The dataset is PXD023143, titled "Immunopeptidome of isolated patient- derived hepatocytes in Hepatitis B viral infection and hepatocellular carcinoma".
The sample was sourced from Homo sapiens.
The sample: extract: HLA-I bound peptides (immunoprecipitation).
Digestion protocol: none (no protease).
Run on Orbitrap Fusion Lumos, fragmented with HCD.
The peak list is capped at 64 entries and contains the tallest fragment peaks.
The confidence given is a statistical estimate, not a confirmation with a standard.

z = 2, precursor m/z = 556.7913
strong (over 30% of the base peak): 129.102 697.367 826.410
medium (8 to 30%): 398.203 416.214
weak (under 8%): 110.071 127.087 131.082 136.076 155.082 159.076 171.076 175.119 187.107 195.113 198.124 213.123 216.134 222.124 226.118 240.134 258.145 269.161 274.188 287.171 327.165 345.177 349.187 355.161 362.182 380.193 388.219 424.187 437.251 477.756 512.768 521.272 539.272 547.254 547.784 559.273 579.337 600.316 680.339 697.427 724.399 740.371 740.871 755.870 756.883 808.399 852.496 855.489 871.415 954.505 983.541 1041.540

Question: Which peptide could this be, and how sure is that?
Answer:
1) ASKEPYYVR - 99%

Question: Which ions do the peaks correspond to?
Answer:
131.082 → a2
136.076 → immonium Y
159.076 → b2
175.119 → y1
198.124 → int. SK-H2O
216.134 → int. SK
240.134 → int. KE-H2O
258.145 → int. KE
269.161 → b3-H2O
274.188 → y2
287.171 → b3
327.165 → int. SKE-H2O
345.177 → int. SKE
349.187 → y5++
388.219 → a4
398.203 → b4-H2O
416.214 → b4
424.187 → int. PYY
437.251 → y3
477.756 → y7++
521.272 → y8++
547.784 → precursor-H2O++
600.316 → y4
680.339 → y5-NH3
697.367 → y5
808.399 → y6-H2O
826.410 → y6
954.505 → y7
1041.540 → y8